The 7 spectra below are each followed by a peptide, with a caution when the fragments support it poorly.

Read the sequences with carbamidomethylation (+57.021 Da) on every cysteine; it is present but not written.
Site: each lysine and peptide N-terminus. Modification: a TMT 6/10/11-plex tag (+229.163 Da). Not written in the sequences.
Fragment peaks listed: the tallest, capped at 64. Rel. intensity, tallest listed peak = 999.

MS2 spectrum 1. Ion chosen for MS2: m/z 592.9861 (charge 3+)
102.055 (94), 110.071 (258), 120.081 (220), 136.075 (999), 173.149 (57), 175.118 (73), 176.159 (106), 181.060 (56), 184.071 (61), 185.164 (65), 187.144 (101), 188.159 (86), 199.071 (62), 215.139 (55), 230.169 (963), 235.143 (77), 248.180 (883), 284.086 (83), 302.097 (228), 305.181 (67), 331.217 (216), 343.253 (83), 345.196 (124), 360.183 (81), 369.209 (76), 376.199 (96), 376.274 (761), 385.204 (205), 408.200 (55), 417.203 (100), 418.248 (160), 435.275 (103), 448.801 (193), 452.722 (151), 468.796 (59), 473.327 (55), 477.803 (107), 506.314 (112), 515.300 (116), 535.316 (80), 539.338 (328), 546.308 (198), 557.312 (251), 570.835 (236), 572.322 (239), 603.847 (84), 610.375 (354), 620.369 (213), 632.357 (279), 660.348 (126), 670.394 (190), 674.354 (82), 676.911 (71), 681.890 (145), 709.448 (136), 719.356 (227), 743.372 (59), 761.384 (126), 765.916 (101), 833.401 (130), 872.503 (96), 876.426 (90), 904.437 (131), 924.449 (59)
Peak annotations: y(1) +K = 376.27 | y(2) +Y = 539.34 | y(3) +A = 610.38 | y(4) +V = 709.45 | y(5) +Y = 872.50 | b(1) +I = 343.25 | b(3) +GD = 515.30 | b(4) +G = 572.32 | b(5) +M[+15.9949] = 719.36 | b(6) +N = 833.40 | b(7) +A = 904.44 | imm. Y = 136.08 | cleaved tag = 230.17
Peptide: IGDGM[+15.9949]NAYVAYK at M+1
How sure: high, 99%
Modified residues: oxidation on M5
Share of listed intensity explained: 40%
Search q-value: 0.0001
Organism: Mus musculus

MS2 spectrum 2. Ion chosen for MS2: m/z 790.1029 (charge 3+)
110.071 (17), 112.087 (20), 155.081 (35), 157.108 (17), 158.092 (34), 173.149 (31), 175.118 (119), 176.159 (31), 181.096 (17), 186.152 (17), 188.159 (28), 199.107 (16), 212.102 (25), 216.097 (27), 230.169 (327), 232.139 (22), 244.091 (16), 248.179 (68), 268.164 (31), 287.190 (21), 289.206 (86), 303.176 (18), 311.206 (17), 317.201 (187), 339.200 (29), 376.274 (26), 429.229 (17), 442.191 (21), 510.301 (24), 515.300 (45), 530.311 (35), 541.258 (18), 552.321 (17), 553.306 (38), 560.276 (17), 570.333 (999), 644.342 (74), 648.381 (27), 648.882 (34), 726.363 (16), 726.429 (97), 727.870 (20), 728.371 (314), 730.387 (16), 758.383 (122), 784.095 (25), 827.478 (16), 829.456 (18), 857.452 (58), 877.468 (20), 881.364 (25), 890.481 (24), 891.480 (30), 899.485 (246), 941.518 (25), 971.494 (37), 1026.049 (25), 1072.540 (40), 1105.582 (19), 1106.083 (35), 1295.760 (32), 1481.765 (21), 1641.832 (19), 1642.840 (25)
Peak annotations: y(1) +R = 175.12 | y(2) +G = 232.14 | y(3) +A = 303.18 | y(6) +PGL = 570.33 | y(11) = 1295.76 | y(11)^2 = 648.38 | y(18)^2 = 1026.05 | b(1) +S = 317.20 | b(3) +PT = 515.30 | b(4) +E = 644.34 | b(5) +N = 758.38 | b(6) +V = 857.45 | b(7) +N = 971.49 | b(8) +T = 1072.54 | b(13)^2 = 899.49 | y(1)-H2O = 157.11 | y(1)-NH3 = 158.09 | y(6)-NH3 = 553.31 | b(13)-H2O^2 = 890.48 | a(1) = 289.21 | a(5) = 730.39 | a(6) = 829.46 | precursor-NH3^3 = 784.10 | internal-PG = 155.08 | internal-PT-H2O = 181.10 | internal-PT = 199.11 | internal-NT = 216.10 | internal-EN = 244.09 | internal-PGL = 268.16 | internal-PGLA = 339.20 | internal-PTEN = 442.19 | internal-GKD = 530.31 | internal-PTENV = 541.26 | internal-PVGKD = 726.43 | imm. R-NH3 = 112.09 | cleaved tag = 230.17 | y(11)^2 13C = 648.88
Peptide: SPTENVNTPVGKDPGLAGR at M+1
How sure: high, 99%
Modified residues: only the fixed ones
Share of listed intensity explained: 76%
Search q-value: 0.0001
Organism: Mus musculus

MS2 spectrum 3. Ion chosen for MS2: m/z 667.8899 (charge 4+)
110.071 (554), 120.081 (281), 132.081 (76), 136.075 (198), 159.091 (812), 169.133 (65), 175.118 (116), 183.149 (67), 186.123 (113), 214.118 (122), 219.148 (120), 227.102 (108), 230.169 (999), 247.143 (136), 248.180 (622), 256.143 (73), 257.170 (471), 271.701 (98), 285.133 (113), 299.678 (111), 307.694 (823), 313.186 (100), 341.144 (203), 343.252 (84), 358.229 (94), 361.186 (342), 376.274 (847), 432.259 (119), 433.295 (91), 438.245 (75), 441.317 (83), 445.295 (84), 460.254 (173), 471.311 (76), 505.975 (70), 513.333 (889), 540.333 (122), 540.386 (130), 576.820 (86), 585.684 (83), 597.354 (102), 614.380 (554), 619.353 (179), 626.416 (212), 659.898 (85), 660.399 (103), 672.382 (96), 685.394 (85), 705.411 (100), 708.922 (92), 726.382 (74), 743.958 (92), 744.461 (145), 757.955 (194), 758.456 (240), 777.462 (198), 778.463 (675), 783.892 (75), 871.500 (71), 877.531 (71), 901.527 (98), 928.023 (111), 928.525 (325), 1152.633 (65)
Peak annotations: y(1) +K = 376.27 | y(2) +H = 513.33 | y(2)^2 = 257.17 | y(3) +L = 626.42 | y(7) = 1152.63 | y(7)^2 = 576.82 | b(3) +RLD = 614.38 | b(3)^2 = 307.69 | b(7)^2 = 659.90 | b(9)^2 +PV = 757.96 | b(12)^2 +PEN = 928.02 | b(3)-NH3 = 597.35 | internal-PE = 227.10 | internal-PEN = 341.14 | internal-SK = 445.30 | internal-PSKY = 705.41 | internal-PSKYPV = 901.53 | imm. H = 110.07 | imm. Y = 136.08 | imm. W = 159.09 | cleaved tag = 230.17 | b(7)^2 13C = 660.40 | b(9)^2 13C = 758.46 | b(12)^2 13C = 928.53
Peptide: RLDPSKYPVPENWLHK at M+2
How sure: fairly high, 90%
Modified residues: only the fixed ones
Share of listed intensity explained: 60%
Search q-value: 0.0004
Organism: Mus musculus

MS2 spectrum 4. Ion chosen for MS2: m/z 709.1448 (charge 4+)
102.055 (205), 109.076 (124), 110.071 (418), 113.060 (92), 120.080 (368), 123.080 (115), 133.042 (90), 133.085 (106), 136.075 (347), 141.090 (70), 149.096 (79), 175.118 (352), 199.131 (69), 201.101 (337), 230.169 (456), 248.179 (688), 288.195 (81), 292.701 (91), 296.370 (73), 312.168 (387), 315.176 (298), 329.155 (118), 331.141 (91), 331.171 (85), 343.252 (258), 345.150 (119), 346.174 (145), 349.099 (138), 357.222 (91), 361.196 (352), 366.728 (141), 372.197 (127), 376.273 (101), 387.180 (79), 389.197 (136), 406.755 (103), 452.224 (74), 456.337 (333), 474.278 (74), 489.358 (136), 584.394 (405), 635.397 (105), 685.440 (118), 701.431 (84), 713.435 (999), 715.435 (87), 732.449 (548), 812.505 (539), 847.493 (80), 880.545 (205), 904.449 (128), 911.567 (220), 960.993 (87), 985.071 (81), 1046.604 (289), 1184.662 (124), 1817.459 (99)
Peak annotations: y(1) +R = 175.12 | y(5) = 635.40 | y(6) +P = 732.45 | y(6)^2 = 366.73 | y(9) +SLN = 1046.60 | y(15)^2 = 904.45 | y(16)^2 +L = 960.99 | b(1) +L = 343.25 | b(2) +L = 456.34 | b(3) +Q = 584.39 | b(4) +E = 713.44 | b(5) +V = 812.51 | b(6) +V = 911.57 | a(4) = 685.44 | internal-GMC = 349.10 | internal-HSLN = 452.22 | imm. E = 102.06 | imm. H = 110.07 | imm. C(cam) = 133.04 | imm. Y = 136.08 | cleaved tag = 230.17
Peptide: LLQEVVLGMCYLHSLNPPLLHR at M+2
How sure: high, 99%
Modified residues: only the fixed ones
Share of listed intensity explained: 53%
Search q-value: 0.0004
Organism: Mus musculus

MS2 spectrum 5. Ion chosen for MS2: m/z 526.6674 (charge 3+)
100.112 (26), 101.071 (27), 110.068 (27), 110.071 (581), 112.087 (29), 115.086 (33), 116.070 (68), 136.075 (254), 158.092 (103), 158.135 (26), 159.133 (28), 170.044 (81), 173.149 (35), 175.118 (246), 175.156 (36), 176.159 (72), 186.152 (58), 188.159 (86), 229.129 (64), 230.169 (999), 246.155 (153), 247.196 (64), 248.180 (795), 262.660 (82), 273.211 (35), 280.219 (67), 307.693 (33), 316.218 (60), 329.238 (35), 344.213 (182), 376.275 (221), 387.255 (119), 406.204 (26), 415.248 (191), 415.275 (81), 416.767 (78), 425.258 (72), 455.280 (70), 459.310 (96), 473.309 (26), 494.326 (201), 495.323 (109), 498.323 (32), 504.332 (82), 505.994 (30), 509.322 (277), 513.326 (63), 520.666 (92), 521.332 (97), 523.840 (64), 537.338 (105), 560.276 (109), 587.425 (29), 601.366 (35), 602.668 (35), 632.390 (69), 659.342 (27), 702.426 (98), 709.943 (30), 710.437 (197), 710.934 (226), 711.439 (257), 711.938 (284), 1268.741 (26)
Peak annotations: y(1) +K = 376.28 | y(2) +Q = 504.33 | y(3) +Q = 632.39 | b(1) +K = 587.43 | b(4)^2 +TSG = 416.77 | b(5)^2 +L = 473.31 | b(6)^2 +Q = 537.34 | b(7)^2 +Q = 601.37 | imm. Q = 101.07 | cleaved tag = 230.17
Peptide: KTSGLQQK at M+1
How sure: medium, 65%
Other contenders: another sequence or form (very low, 35%)

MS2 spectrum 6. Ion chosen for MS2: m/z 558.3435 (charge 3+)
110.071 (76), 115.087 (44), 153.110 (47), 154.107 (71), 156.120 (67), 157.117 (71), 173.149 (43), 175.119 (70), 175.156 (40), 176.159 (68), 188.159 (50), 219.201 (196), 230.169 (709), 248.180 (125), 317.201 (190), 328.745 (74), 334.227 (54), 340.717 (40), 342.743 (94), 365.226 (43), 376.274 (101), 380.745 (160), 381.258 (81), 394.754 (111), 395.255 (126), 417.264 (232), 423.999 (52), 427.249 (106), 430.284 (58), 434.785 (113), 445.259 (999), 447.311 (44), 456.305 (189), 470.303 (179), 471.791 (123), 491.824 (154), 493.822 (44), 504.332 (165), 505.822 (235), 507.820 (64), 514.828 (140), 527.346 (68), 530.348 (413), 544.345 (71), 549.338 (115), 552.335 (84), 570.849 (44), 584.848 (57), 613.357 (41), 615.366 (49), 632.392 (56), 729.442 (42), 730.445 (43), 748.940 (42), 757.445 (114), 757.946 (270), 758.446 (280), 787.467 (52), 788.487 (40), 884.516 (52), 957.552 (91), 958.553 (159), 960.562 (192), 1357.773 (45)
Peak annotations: y(1) +K = 376.27 | y(2) +A = 447.31 | y(3) +G = 504.33 | y(4) +Q = 632.39 | y(5) +P = 729.44 | y(5)^2 = 365.23 | b(4)^2 = 394.75 | b(6)^2 +PG = 471.79 | y(2)-NH3 = 430.28 | y(4)-NH3 = 615.37 | cleaved tag = 230.17 | b(4)^2 13C = 395.26 | y(5) 13C = 730.45
Peptide: GKGSPGPQGAK at M+2
How sure: fairly high, 90%
Modified residues: only the fixed ones
Share of listed intensity explained: 21%
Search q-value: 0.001
Organism: Mus musculus

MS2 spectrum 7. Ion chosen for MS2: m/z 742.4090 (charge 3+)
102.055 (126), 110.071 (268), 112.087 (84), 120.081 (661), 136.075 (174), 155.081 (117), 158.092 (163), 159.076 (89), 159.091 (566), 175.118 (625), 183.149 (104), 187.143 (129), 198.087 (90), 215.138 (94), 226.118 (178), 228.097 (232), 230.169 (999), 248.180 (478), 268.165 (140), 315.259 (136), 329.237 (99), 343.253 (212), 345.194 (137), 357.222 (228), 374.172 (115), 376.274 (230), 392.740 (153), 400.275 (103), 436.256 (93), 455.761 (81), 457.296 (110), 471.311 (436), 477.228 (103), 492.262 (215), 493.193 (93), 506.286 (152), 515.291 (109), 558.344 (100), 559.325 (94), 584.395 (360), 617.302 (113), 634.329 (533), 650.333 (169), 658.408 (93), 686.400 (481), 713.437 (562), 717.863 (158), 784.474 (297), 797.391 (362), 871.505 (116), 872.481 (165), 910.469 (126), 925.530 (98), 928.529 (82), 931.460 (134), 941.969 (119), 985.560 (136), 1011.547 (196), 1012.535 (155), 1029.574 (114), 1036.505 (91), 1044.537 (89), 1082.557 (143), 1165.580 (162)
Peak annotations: y(1) +R = 175.12 | y(6) = 634.33 | y(7) +Y = 797.39 | y(8) +L = 910.47 | y(10) +AT = 1082.56 | b(1) +V = 329.24 | b(2) +A = 400.28 | b(3) +A = 471.31 | b(4) +L = 584.40 | b(5) +E = 713.44 | b(6) +A = 784.47 | b(7) +S = 871.51 | b(8) +G = 928.53 | b(9) +T = 1029.57 | y(1)-NH3 = 158.09 | y(6)-NH3 = 617.30 | internal-PGA = 226.12 | imm. E = 102.06 | imm. R-NH3 = 112.09 | imm. F = 120.08 | imm. Y = 136.08 | cleaved tag = 230.17
Peptide: VAALEASGTLATLYPGAFSR at M+1
How sure: high, 99%
Modified residues: only the fixed ones
Share of listed intensity explained: 48%
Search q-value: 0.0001
Organism: Mus musculus

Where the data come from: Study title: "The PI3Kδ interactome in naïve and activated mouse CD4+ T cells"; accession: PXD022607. The biological material was derived from Mus musculus. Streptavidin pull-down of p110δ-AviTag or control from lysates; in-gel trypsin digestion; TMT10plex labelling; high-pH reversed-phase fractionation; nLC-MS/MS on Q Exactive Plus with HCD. Sample details: material: CD4+ T cell blasts; extract: streptavidin affinity purification; mixed: p110δ-AviTag vs control pull-down, unstimulated vs TCR-stimulated. Enzyme used for proteolysis: trypsin. Note that the data were acquired on Q Exactive Plus with HCD fragmentation.